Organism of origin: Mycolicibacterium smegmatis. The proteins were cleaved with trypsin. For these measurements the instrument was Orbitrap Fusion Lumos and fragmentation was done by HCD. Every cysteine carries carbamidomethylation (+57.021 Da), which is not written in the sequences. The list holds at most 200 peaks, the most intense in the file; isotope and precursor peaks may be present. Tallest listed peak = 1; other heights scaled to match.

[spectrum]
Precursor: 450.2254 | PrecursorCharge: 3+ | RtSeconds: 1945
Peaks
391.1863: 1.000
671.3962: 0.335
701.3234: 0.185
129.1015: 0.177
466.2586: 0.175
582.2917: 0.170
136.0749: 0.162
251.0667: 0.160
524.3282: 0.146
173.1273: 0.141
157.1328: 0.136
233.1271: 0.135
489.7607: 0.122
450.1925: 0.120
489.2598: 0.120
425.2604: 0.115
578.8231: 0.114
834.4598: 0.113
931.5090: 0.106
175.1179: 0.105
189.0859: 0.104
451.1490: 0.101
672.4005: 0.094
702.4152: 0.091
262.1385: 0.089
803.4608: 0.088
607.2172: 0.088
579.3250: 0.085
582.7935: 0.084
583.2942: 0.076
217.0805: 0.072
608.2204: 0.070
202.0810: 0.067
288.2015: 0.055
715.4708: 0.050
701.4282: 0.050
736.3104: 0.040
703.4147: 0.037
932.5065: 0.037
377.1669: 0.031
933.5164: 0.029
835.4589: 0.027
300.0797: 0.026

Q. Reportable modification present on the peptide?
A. The answer is no.

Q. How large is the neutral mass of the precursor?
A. 1347.654 Da [(m/z − 1.00728) × 3].

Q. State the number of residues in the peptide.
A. Residues: 11.

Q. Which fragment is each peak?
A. 671.3962 = y5, 466.2586 = y7++, 136.0749 = imm Y, 524.3282 = y4, 425.2604 = y3, 834.4598 = y6, 931.5090 = y7, 175.1179 = y1, 189.0859 = a2, 672.4005 = y5 M+1, 217.0805 = b2, 288.2015 = y2, 932.5065 = y7 M+1, 933.5164 = y7 M+2, 835.4589 = y6 M+1

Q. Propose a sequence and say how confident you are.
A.
1. TDSNPYFVHLR - 99%

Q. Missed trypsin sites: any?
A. No missed cleavages.

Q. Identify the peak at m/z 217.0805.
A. The annotation at m/z 217.0805 is b2, which stands for the first 2 residues (TD), charge 1+.

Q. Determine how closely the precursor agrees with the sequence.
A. Calc. m/z 450.2263, error -2.1 ppm.